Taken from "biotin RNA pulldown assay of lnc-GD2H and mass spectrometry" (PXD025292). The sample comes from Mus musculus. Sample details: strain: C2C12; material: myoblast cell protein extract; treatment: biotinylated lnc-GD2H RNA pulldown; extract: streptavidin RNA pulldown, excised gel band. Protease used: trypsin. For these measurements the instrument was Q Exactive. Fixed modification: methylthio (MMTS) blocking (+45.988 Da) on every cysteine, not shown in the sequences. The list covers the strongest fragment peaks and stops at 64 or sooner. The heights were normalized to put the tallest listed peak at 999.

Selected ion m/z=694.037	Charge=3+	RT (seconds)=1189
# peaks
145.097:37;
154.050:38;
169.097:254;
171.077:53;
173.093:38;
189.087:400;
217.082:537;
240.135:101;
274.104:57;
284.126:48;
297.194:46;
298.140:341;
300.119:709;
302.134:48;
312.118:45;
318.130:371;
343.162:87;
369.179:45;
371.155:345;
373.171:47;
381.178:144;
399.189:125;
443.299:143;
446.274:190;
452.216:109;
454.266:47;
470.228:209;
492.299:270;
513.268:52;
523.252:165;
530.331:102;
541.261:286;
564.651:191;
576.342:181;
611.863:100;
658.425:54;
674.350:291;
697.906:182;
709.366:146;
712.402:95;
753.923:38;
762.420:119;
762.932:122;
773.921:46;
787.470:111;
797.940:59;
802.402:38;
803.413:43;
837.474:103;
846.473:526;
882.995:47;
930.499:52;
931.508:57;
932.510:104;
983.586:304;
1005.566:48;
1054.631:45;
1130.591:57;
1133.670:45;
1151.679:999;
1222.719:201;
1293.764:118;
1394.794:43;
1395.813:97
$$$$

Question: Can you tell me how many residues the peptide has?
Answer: Length: 21 residues.

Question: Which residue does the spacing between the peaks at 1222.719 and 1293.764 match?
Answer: The observed gap, 71.045, agrees with the residue mass of alanine (A), 71.037.

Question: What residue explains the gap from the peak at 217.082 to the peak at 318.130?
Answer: The gap comes to 101.048. The residue that fits is threonine (T), residue mass 101.048.

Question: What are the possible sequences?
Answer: SETAPAETAAPAPVEKSPAKK
P(correct): 99%

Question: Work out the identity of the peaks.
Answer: {"443.299": "y4", "530.331": "y5", "658.425": "y6", "787.470": "y7", "983.586": "y9", "492.299": "y9^2+", "1054.631": "y10", "1151.679": "y11", "576.342": "y11^2+", "1222.719": "y12", "611.863": "y12^2+", "1293.764": "y13", "1394.794": "y14", "697.906": "y14^2+", "762.420": "y15^2+", "797.940": "y16^2+", "846.473": "y17^2+", "932.510": "y19^2+", "217.082": "b2", "318.130": "b3", "1133.670": "y11-H2O", "837.474": "y17-H2O^2+", "300.119": "b3-H2O", "371.155": "b4-H2O", "189.087": "a2", "145.097": "internal TA-CO", "169.097": "internal AP", "173.093": "internal TA", "240.135": "internal APA", "284.126": "internal ETA-H2O", "297.194": "internal PAK", "298.140": "internal PAE", "302.134": "internal ETA", "369.179": "internal APAE", "373.171": "internal AETA", "399.189": "internal ETAP", "454.266": "internal PVEK", "470.228": "internal PAETA", "541.261": "internal PAETAA"}